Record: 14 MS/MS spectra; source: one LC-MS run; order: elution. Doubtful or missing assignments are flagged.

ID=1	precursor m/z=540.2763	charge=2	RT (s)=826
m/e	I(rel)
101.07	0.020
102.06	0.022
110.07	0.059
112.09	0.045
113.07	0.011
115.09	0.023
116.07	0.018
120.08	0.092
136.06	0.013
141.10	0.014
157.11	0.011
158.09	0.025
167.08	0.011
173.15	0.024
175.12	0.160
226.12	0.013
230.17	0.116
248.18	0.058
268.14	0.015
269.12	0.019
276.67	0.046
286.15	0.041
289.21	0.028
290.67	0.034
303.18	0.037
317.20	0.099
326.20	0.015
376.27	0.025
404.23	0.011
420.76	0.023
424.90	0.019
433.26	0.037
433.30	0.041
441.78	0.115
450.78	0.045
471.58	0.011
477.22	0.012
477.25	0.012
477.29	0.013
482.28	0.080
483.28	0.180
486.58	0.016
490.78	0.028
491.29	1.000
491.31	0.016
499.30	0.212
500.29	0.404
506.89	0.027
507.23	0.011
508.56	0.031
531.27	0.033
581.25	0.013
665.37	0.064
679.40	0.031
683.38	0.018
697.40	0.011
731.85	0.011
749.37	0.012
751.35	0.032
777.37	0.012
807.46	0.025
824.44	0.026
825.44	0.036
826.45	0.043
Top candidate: (tmt)-SPS(ph)PVQR - fairly high, 85%; (tmt)-S(ph)PSPVQR - very low, 10%
The doubt is over which residue is modified.
Intensity explained: 57%
Backbone bonds with an ion: 4 of 6
Species: Danio rerio
Annotation for the leading candidate:
175.12,y1
303.18,y2
499.30,y4
317.20,b1
581.25,b3
777.37,b5
157.11,y1-18
158.09,y1-17
286.15,y2-17
665.37,y6-98
483.28,b3-98
679.40,b5-98
807.46,b6-98
289.21,a1
749.37,a5
491.29,parent-98^2
531.27,parent-18^2
101.07,Imm-Q
112.09,Imm-R-17
230.17,intact tag

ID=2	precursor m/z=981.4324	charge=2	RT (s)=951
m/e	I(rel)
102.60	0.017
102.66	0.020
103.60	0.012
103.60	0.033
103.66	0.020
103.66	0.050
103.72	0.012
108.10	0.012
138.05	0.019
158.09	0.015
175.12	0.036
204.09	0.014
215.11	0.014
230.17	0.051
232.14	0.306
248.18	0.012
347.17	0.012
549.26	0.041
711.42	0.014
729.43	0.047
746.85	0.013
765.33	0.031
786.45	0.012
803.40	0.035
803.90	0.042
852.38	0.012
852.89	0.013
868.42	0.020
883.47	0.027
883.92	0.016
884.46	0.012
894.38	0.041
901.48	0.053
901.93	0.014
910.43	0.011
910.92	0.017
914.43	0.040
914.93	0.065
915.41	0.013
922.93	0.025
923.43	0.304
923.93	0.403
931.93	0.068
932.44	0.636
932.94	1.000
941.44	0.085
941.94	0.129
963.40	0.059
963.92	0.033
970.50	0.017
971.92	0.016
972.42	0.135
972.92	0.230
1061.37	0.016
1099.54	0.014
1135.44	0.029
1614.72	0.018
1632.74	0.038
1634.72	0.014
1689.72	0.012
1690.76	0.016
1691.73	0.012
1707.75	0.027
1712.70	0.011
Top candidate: (tmt)-DWM(ox)SS(ph)EDGGTVLSPR - medium, 80%; (tmt)-DWM(ox)S(ph)SEDGGTVLSPR - very low, 5%
The doubt is over which residue is modified.
Species: Danio rerio
Annotation for the leading candidate:
175.12,y1
729.43,y7
786.45,y8
901.48,y9
765.33,b4
1061.37,b6
158.09,y1-17
711.42,y7-18
883.47,y9-18
884.46,y9-17
1099.54,y11-98
963.40,b6-98
1135.44,b8-98
932.44,parent-98^2
972.42,parent-18^2
972.92,parent-17^2
230.17,intact tag
932.94,parent-98^2 iso1

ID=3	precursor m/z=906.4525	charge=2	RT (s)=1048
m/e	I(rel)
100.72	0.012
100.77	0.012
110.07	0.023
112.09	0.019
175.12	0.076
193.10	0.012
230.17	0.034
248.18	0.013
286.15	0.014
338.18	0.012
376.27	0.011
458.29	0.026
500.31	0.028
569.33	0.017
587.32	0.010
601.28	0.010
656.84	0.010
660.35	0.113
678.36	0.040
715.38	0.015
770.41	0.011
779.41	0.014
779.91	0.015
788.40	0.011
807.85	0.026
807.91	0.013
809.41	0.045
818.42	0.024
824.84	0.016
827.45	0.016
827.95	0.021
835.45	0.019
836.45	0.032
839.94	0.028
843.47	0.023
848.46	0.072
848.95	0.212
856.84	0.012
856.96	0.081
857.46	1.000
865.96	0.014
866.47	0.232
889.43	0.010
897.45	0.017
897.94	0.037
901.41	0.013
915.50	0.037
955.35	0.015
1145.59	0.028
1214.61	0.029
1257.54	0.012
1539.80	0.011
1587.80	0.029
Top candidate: (tmt)-NRS(ph)TESLQANVQR - high, 98%
Intensity explained: 52%
Backbone bonds with an ion: 6 of 12
Species: Danio rerio
Annotation:
175.12,y1
587.32,y5
715.38,y6
915.50,y8
1145.59,y10
500.31,b2
286.15,y2-17
1214.61,y11-98
569.33,b3-98
656.84,b10-98^2
1539.80,b12-98
770.41,b12-98^2
857.46,parent-98^2
897.45,parent-18^2
897.94,parent-17^2
112.09,Imm-R-17
230.17,intact tag

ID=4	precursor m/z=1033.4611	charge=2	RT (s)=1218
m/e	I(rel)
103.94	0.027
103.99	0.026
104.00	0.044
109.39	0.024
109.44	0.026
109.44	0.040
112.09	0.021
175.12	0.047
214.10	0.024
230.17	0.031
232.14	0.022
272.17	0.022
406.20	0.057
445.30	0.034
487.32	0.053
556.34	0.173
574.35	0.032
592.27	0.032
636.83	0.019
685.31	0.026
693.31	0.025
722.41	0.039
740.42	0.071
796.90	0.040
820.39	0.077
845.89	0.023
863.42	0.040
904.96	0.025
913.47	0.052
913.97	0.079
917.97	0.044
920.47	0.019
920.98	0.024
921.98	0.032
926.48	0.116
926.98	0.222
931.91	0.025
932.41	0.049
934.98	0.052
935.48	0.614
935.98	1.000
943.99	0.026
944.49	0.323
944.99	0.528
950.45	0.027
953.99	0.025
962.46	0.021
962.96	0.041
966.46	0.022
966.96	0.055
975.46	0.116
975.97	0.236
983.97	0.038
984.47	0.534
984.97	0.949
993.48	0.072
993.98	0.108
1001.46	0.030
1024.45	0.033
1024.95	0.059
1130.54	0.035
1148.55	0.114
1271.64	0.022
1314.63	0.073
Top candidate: (tmt)-TRS(ph)PS(ph)PTSGLTGESSGR - fairly high, 95%
Intensity explained: 35%
Backbone bonds with an ion: 9 of 16
Species: Danio rerio
Annotation:
175.12,y1
232.14,y2
406.20,y4
592.27,y6
693.31,y7
863.42,y9
950.45,y10
1148.55,y12
487.32,b2
1130.54,y12-18
1314.63,y14-98
556.34,b3-98
820.39,b5-98
984.47,parent-98^2
1024.45,parent-18^2
1024.95,parent-17^2
112.09,Imm-R-17
230.17,intact tag
984.97,parent-98^2 iso1

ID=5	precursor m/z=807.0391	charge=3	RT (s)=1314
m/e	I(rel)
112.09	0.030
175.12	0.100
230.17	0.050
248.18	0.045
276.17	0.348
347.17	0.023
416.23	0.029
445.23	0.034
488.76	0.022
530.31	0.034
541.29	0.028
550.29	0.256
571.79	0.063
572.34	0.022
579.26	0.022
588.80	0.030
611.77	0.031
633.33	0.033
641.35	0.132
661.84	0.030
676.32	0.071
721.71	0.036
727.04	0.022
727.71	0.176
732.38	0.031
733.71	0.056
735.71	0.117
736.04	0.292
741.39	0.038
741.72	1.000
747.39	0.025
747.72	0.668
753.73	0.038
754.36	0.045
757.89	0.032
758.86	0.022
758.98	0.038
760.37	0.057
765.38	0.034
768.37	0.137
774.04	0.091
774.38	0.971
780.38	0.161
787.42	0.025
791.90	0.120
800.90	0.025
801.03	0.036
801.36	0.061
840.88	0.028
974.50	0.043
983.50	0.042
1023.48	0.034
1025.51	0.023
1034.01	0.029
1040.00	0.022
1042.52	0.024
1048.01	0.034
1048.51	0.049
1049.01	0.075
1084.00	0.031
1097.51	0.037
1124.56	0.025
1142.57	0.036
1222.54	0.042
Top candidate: (tmt)-GERS(ph)PYGPS(ph)PLGRPSSETR - high, 98%
Intensity explained: 38%
Backbone bonds with an ion: 8 of 18
Species: Danio rerio
Annotation:
175.12,y1
276.17,y2
676.32,y6
445.23,y8^2
550.29,y10^2
840.88,y15^2
416.23,b2
572.34,b3
541.29,y10-18^2
633.33,y12-98^2
661.84,y13-98^2
791.90,y15-98^2
641.35,b4-98
1222.54,b9-98
611.77,b9-98^2
1023.48,b17-98^2
774.38,parent-98^3
801.03,parent-18^3
801.36,parent-17^3

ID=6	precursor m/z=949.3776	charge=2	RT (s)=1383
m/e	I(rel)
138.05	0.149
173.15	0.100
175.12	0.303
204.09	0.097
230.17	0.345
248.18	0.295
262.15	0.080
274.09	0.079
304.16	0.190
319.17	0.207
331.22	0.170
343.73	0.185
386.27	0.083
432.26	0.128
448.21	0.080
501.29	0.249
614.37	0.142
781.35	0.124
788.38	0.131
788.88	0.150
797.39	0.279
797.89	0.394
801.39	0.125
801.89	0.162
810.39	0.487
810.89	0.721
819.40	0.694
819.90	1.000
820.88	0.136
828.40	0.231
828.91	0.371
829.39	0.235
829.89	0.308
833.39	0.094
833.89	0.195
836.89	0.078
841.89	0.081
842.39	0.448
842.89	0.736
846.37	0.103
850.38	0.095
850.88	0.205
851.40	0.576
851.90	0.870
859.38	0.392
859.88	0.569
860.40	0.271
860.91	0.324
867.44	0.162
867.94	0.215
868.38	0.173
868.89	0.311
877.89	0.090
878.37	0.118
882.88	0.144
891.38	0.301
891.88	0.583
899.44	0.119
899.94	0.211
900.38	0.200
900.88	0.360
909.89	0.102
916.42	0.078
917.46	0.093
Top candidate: (tmt)-TTS(ph)LS(ph)SSYSM(ox)EGSR - very low, 25%; (tmt)-TTS(ph)LSS(ph)SYSM(ox)EGSR - very low, 25%; (tmt)-TTS(ph)LSSS(ph)YSM(ox)EGSR - very low, 15%; (tmt)-TTS(ph)LSSSYS(ph)M(ox)EGSR - very low, 10%
The doubt is over which residue is modified.
Annotation for the leading candidate:
175.12,y1
262.15,y2
319.17,y3
448.21,y4
331.22,b1
432.26,b2
781.35,y7-64
868.38,y8-64
501.29,b3-98
614.37,b4-98
900.38,parent-98^2
230.17,intact tag
900.88,parent-98^2 iso1

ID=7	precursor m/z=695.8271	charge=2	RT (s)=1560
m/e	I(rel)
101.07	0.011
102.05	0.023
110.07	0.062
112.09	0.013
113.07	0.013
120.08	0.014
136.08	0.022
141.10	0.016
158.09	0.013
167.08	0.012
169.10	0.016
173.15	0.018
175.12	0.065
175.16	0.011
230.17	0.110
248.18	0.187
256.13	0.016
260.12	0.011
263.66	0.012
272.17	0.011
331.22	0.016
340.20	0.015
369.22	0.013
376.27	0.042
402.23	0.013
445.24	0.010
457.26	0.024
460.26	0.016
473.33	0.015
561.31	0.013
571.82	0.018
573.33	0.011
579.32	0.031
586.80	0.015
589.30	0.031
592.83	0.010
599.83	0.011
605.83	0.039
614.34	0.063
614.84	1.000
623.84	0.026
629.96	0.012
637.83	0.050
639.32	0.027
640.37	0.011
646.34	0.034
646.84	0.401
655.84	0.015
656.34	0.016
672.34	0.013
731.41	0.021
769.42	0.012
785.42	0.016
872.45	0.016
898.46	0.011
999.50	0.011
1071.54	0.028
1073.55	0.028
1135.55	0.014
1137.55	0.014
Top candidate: (tmt)-TEEM(ox)ISLS(ph)R - low, 50%; (tmt)-TEEM(ox)IS(ph)LSR - low, 45%
The doubt is over which residue is modified.
Species: Danio rerio
Annotation for the leading candidate:
175.12,y1
331.22,b1
460.26,b2
589.30,b3
158.09,y1-17
672.34,b4-64
785.42,b5-64
872.45,b6-64
561.31,a3
646.84,parent-98^2
102.05,Imm-E
112.09,Imm-R-17
230.17,intact tag

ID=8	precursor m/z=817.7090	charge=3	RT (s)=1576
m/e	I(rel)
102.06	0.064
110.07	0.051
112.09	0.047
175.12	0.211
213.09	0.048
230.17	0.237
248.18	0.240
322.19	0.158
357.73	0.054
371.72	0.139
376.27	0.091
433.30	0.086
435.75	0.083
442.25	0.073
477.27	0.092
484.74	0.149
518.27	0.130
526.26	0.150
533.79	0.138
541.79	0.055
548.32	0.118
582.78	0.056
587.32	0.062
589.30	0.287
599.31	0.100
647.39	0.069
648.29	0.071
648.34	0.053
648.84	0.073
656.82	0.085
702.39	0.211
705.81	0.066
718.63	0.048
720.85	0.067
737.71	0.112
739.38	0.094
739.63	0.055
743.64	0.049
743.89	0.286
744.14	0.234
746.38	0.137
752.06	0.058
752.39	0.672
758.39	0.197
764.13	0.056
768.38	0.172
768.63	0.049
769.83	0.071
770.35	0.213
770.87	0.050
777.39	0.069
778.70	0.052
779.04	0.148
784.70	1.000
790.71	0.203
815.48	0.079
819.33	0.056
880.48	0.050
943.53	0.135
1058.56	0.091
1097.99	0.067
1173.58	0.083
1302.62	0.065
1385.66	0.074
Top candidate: (tmt)-S(ph)RTSVQT(ph)EDDQLIAGQSAR - low, 50%; (tmt)-SRTS(ph)VQT(ph)EDDQLIAGQSAR - low, 40%; (tmt)-SRT(ph)SVQT(ph)EDDQLIAGQSAR - very low, 10%
The doubt is over which residue is modified.
Species: Danio rerio
Annotation for the leading candidate:
175.12,y1
518.27,y5
589.30,y6
702.39,y7
815.48,y8
943.53,y9
1058.56,y10
1173.58,y11
1302.62,y12
484.74,b6^2
1385.66,y13-98
322.19,b4-98^2
371.72,b5-98^2
435.75,b6-98^2
526.26,b7-98^2
648.29,b9-98^2
705.81,b10-98^2
769.83,b11-98^2
102.06,Imm-E
112.09,Imm-R-17
230.17,intact tag

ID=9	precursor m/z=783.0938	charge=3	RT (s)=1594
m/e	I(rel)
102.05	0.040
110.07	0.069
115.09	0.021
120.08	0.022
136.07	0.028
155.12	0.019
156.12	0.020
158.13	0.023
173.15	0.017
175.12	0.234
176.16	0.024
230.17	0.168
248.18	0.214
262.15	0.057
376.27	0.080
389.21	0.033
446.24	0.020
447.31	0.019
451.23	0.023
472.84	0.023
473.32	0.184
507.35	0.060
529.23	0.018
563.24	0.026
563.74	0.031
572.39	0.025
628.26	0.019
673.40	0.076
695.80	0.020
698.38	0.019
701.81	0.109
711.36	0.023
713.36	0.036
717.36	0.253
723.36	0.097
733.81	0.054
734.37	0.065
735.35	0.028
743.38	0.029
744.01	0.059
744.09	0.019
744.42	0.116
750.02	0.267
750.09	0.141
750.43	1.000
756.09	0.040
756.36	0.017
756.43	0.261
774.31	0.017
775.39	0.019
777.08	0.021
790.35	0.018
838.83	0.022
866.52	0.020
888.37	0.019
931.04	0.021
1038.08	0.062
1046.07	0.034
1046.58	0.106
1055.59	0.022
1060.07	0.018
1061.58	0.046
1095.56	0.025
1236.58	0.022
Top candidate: (tmt)-K(tmt)K(tmt)S(ph)TC(cam)SLSVAEVDR - fairly high, 85%
Intensity explained: 36%
Backbone bonds with an ion: 5 of 13
Species: Danio rerio
Annotation:
175.12,y1
389.21,y3
775.39,y7
1236.58,y11
472.84,b2^2
507.35,b3-98^2
866.52,b10-98^2
931.04,b11-98^2
1038.08,b13-98^2
750.43,parent-98^3
777.08,parent-18^3
102.05,Imm-E
230.17,intact tag

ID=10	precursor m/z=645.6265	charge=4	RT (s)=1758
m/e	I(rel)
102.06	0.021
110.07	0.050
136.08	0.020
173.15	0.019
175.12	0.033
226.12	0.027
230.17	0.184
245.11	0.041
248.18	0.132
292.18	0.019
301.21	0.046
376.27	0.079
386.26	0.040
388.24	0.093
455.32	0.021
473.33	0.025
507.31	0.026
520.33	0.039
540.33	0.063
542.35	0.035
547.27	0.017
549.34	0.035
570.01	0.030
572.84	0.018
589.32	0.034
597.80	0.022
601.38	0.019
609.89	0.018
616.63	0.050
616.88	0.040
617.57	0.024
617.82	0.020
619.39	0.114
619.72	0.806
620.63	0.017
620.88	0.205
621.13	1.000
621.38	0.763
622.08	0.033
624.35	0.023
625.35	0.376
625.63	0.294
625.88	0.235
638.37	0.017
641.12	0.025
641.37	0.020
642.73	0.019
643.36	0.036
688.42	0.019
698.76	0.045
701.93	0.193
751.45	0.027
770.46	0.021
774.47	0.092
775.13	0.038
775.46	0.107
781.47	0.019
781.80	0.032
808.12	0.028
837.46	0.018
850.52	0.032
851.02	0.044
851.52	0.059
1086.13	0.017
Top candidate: (tmt)-ASPAS(ph)PK(tmt)PSSK(tmt)PGLMK(tmt) - high, 98%
Intensity explained: 63%
Backbone bonds with an ion: 8 of 15
Species: Danio rerio
Annotation:
376.27,y1
507.31,y2
774.47,y5
609.89,y7^2
701.93,y9^2
619.72,y11^3
301.21,b1
388.24,b2
589.32,b7^2
625.35,b5-98
540.33,b7-98^2
621.13,parent-98^4
641.12,parent-18^4
641.37,parent-17^4
455.32,internal-PK(tmt)
542.35,internal-K(tmt)PS
230.17,intact tag
621.38,parent-98^4 iso1

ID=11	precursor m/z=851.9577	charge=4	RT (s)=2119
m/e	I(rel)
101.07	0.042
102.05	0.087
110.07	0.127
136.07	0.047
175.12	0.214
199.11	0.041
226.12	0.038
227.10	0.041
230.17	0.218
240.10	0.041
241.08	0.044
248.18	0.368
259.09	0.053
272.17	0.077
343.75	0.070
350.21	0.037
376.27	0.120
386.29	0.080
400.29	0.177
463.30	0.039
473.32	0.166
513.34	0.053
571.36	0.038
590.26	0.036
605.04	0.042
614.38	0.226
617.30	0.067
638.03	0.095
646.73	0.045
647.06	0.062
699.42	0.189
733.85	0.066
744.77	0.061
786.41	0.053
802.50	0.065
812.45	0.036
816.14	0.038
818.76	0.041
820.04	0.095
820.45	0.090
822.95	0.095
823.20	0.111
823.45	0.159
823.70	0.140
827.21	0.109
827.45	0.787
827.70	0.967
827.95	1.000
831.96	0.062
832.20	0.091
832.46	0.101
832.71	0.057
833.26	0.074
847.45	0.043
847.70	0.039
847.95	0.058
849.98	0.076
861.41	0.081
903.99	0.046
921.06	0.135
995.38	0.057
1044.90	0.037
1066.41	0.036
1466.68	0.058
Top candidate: (tmt)-VK(tmt)IPEETVK(tmt)EPPQS(ph)VDTGLHYDR - fairly high, 90%
Intensity explained: 59%
Backbone bonds with an ion: 9 of 22
Species: Danio rerio
Annotation:
175.12,y1
590.26,y4
861.41,y7
343.75,b2^2
400.29,b3^2
513.34,b5^2
571.36,b9^3
921.06,b10^2
614.38,b10^3
646.73,b11^3
1466.68,y13-98
733.85,y13-98^2
827.45,parent-98^4
847.45,parent-18^4
101.07,Imm-Q
102.05,Imm-E
110.07,Imm-H
136.07,Imm-Y
230.17,intact tag
647.06,b11^3 iso1
827.70,parent-98^4 iso1
827.95,parent-98^4 iso2
847.70,parent-18^4 iso1
847.95,parent-18^4 iso2

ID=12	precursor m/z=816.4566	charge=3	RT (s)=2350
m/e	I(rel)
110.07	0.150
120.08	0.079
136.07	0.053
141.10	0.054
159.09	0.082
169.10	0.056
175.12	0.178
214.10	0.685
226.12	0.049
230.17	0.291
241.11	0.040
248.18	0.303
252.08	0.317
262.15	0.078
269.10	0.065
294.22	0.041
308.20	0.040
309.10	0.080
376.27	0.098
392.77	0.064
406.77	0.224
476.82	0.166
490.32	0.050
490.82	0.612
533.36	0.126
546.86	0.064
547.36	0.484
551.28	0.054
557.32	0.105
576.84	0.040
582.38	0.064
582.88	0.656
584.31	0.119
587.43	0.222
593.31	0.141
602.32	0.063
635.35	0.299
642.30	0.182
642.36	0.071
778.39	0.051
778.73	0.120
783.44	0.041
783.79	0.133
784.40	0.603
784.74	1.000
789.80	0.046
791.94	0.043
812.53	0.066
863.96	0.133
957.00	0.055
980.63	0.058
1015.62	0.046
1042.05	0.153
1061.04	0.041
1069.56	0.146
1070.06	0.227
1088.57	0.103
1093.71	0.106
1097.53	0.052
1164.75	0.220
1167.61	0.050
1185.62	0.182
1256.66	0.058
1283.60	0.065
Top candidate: (tmt)-K(tmt)PQPAIAPPLSSS(ph)PLYSR - low, 60%; (tmt)-K(tmt)PQPAIAPPLS(ph)SSPLYSR - very low, 20%; (tmt)-K(tmt)PQPAIAPPLSS(ph)SPLYSR - very low, 15%
The doubt is over which residue is modified.
Species: Danio rerio
Annotation for the leading candidate:
175.12,y1
262.15,y2
635.35,y5
1283.60,y11
642.30,y11^2
587.43,b1
294.22,b1^2
812.53,b3
406.77,b3^2
980.63,b5
490.82,b5^2
1093.71,b6
547.36,b6^2
1164.75,b7
582.88,b7^2
1088.57,y10-98
1185.62,y11-98
593.31,y11-98^2
1256.66,y12-98
783.79,parent-98^3
141.10,internal-PA-28
169.10,internal-PA
226.12,internal-PQ
308.20,internal-PPL
136.07,Imm-Y
230.17,intact tag

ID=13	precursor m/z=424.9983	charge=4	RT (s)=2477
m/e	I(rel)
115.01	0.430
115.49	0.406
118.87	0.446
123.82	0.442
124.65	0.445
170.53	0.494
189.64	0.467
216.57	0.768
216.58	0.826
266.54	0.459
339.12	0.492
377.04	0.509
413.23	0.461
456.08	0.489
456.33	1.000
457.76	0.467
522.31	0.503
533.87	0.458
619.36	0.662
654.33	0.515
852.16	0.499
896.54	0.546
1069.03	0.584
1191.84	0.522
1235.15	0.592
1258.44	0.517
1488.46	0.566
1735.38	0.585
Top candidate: (tmt)-ILIVTQT(ph)PPHLR - medium, 65%; (tmt)-ILIVT(ph)QTPPHLR - very low, 25%
The doubt is over which residue is modified.
Species: Danio rerio
Annotation for the leading candidate:
522.31,y4
619.36,y5
456.33,b2

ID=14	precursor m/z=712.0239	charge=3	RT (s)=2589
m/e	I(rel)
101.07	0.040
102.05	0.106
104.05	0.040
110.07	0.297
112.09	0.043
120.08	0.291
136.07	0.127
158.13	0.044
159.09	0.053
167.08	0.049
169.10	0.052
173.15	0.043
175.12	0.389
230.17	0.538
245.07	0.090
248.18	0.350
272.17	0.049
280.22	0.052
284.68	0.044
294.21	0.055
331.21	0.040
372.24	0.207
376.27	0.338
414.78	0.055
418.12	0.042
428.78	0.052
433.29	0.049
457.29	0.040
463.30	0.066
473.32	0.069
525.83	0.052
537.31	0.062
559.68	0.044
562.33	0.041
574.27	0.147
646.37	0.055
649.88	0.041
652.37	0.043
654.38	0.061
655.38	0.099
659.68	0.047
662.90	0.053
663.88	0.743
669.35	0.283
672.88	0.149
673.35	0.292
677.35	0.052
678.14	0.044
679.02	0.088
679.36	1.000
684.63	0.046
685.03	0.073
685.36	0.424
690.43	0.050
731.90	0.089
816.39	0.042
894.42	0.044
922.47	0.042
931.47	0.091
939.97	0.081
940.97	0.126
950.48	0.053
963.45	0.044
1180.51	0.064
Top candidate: (tmt)-K(tmt)SS(ph)LGC(cam)FLEHFDR - low, 60%; (tmt)-K(tmt)S(ph)SLGC(cam)FLEHFDR - very low, 35%
The doubt is over which residue is modified.
Species: Danio rerio
Annotation for the leading candidate:
175.12,y1
574.27,y4
816.39,y6
963.45,y7
1180.51,y9
294.21,b1^2
372.24,b3-98^2
428.78,b4-98^2
457.29,b5-98^2
537.31,b6-98^2
731.90,b9-98^2
931.47,b12-98^2
679.36,parent-98^3
102.05,Imm-E
110.07,Imm-H
112.09,Imm-R-17
120.08,Imm-F
230.17,intact tag

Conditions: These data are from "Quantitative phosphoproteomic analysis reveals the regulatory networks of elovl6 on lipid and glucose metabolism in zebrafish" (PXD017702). The origin of the sample is Danio rerio. Liver lysis in 8 M urea, trypsin digestion, TMT labelling and pooling, high-pH reverse-phase fractionation into 6 fractions, IMAC phosphopeptide enrichment; nanoLC (EASY-nLC 1000) Q Exactive Plus DDA, HCD. Sample details: material: liver; extract: IMAC phosphopeptide enrichment; tmt mix: wild type and elovl6 knockout livers. Proteolysis was carried out with trypsin. The instrument in this experiment was Q Exactive Plus; ions were fragmented by HCD.